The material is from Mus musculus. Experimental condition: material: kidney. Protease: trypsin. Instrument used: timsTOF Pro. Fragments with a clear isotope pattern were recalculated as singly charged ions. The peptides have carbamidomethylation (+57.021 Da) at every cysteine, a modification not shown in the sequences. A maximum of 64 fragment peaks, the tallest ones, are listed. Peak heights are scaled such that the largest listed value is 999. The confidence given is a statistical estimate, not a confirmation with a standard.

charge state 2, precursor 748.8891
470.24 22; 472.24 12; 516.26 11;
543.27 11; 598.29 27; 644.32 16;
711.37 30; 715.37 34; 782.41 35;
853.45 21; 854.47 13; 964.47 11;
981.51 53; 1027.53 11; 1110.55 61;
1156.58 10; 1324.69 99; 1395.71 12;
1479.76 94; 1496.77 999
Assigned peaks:
- 470.24: y4
- 598.29: y5
- 711.37: y6
- 782.41: y7
- 853.45: y8
- 981.51: y9
- 1110.55: y10
- 1324.69: y11
- 1395.71: y12
- 516.26: b4
- 644.32: b5
- 715.37: b6
- 1027.53: b9
- 1156.58: b10
- 964.47: y9-NH3
- 1496.77: p
- 472.24: internal-K(hib)EQ
ID: TAK(hib)EQAALQEGHK - 90%
Modified residues: hydroxyisobutyrylation on K3
Formula: C63H105N19O23
Explained intensity: 93%
Cleavages seen: 10 of 12